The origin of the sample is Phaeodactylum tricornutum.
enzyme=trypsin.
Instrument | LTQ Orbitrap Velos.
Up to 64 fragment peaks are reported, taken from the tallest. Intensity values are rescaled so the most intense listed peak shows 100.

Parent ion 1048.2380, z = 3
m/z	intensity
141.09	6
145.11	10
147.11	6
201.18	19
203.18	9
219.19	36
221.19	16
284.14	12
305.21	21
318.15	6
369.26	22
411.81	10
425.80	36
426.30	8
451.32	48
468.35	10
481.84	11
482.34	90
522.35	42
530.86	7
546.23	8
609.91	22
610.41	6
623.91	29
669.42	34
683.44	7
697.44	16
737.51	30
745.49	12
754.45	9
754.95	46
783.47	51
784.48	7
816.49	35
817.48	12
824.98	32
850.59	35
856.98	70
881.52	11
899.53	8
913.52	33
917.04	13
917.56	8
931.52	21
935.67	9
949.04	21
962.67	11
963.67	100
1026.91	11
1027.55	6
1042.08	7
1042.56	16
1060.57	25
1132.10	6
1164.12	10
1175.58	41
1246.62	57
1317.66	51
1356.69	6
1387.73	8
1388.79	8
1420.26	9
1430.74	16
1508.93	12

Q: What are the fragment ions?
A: 451.32: y1, 522.35: y2, 669.42: y3, 816.49: y4, 931.52: y5, 1060.57: y6, 1175.58: y7, 1246.62: y8, 1317.66: y9, 1430.74: y10, 737.51: b1, 369.26: b1 2+, 850.59: b2, 425.80: b2 2+, 963.67: b3, 482.34: b3 2+, 530.86: b4 2+, 623.91: b5 2+, 697.44: b6 2+, 754.95: b7 2+, 783.47: b8 2+, 856.98: b9 2+, 913.52: b10 2+, 949.04: b11 2+, 1042.08: b13 2+, 1164.12: b15 2+, 935.67: a3, 1026.91: precursor-CH4SO 3+, 1042.56: precursor-NH3 3+, 284.14: internal PW, 318.15: internal GM(+15.99)L, 546.23: internal PWFD, 305.21: tag ion

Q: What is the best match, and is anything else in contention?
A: (+304.21)-K(+304.21)LLPWFDGM(+15.99)LAADEDFFAK(+304.21)
Certainty: 99%